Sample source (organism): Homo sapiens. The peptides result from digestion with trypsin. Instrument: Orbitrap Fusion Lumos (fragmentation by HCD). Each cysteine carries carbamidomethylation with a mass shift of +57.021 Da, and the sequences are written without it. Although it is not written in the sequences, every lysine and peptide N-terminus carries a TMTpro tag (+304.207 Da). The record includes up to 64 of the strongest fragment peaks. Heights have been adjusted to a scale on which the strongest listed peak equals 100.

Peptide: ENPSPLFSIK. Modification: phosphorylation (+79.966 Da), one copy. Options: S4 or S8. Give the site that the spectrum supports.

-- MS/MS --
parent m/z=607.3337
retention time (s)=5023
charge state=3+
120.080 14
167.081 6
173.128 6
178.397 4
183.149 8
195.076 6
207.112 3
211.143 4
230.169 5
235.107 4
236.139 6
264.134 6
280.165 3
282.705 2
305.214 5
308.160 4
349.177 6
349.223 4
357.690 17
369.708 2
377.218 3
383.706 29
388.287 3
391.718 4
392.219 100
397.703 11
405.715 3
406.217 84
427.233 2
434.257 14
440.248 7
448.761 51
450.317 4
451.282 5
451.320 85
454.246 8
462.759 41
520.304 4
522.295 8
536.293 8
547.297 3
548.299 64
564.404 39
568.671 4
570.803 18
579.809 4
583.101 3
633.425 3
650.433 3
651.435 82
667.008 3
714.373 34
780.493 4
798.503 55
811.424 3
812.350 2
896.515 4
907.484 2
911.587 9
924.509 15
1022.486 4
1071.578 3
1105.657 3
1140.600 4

The modification sits at S4, so the peptide is ENPS(ph)PLFSIK. Modification at S4 explains y3+ at 651.435, y4+ at 798.503 and y5+ at 911.587; modification at S8 does not.

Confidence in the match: very high, 99%
Annotation: 120.080 -> immonium F; 183.149 -> int. PL-CO; 207.112 -> int. FS-CO; 211.143 -> int. PL; 235.107 -> int. FS; 282.705 -> y2++; 305.214 -> tag ion; 434.257 -> b1+; 451.320 -> y1+; 520.304 -> a2+; 548.299 -> b2+; 564.404 -> y2+; 579.809 -> y7-NH3++; 633.425 -> y3-H2O+; 651.435 -> y3+; 714.373 -> b4-H3PO4+; 780.493 -> y4-H2O+; 798.503 -> y4+; 811.424 -> b5-H3PO4+; 812.350 -> b4+; 911.587 -> y5+; 924.509 -> b6-H3PO4+; 1022.486 -> b6+; 1071.578 -> b7-H3PO4+